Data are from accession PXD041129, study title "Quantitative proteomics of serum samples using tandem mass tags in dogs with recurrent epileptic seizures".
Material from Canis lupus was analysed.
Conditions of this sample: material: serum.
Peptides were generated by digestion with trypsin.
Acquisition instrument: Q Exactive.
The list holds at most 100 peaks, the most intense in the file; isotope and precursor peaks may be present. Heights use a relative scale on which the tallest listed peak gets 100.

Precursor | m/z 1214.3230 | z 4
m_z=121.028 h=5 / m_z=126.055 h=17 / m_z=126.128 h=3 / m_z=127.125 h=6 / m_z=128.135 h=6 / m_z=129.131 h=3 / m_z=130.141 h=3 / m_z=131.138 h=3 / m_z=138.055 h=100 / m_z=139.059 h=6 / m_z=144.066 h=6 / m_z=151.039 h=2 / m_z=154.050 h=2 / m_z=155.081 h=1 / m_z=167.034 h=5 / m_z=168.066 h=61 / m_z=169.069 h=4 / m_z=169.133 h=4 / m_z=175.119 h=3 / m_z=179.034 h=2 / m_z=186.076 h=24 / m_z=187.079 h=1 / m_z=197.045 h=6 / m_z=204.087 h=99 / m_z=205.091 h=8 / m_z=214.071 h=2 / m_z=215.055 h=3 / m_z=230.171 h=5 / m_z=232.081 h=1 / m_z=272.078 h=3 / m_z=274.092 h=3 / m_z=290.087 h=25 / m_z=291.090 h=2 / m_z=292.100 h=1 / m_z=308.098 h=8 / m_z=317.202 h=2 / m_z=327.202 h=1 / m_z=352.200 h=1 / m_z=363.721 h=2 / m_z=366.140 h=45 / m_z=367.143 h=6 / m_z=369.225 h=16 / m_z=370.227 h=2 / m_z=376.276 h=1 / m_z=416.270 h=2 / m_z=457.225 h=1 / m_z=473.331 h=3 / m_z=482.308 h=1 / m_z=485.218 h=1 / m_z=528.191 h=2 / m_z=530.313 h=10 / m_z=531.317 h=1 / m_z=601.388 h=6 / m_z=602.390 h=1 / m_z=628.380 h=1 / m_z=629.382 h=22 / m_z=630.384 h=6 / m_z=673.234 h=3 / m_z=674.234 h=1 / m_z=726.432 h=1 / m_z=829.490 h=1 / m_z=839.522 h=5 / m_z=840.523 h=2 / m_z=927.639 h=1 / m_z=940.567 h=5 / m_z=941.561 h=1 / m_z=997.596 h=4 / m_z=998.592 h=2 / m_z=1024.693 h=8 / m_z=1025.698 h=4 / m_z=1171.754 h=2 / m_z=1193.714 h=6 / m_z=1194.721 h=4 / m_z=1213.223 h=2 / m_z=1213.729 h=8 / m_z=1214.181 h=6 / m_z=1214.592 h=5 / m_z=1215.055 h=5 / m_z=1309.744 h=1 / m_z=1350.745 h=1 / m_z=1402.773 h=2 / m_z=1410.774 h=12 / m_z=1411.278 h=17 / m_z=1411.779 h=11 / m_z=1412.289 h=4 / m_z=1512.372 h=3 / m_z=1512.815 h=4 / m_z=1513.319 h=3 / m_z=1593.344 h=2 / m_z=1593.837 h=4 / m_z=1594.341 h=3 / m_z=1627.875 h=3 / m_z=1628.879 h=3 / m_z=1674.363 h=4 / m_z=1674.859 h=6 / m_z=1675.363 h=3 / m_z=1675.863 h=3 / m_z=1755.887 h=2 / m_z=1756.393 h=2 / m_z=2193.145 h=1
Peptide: [+229.1629]-SVNVPITGPVPTSPNVTVFIPPR carrying about 2237 Da of N-glycan of unsettled composition, fairly confident, 90%
Measured neutral mass: 4853.263 Da
Interpreted peaks: 126.128 tag reporter, 127.125 tag reporter, 128.135 tag reporter, 129.131 tag reporter, 130.141 tag reporter, 131.138 tag reporter, 138.055 HexNAc fragment, 139.059 HexNAc fragment iso1, 144.066 HexNAc fragment, 155.081 internal-GP, 168.066 HexNAc-2H2O, 169.069 HexNAc-2H2O iso1, 175.119 y1, 186.076 HexNAc-H2O, 187.079 HexNAc-H2O iso1, 204.087 HexNAc, 205.091 HexNAc iso1, 230.171 cleaved tag, 290.087 NeuGc-H2O, 291.090 NeuGc-H2O iso1, 308.098 NeuGc, 317.202 b1, 352.200 y3-17, 366.140 HexHexNAc, 367.143 HexHexNAc iso1, 369.225 y3, 370.227 y3 iso1, 416.270 b2, 482.308 y4, 528.191 Hex2HexNAc, 530.313 b3, 531.317 b3 iso1, 601.388 a4, 602.390 a4 iso1, 629.382 b4, 630.384 b4 iso1, 726.432 b5, 829.490 y7, 839.522 b6, 840.523 b6 iso1, 940.567 b7, 997.596 b8, 998.592 b8 iso1, 1193.714 b10, 1194.721 b10 iso1, 1309.744 y12-18, 1410.774 Y1^2, 1411.278 Y1^2 iso1, 1411.779 Y1^2 iso2, 1412.289 Y1^2 iso3, 1593.344 Y3^2, 1593.837 Y3^2 iso1, 1594.341 Y3^2 iso2, 1674.363 Y4^2, 1674.859 Y4^2 iso1, 1675.363 Y4^2 iso2, 1675.863 Y4^2 iso3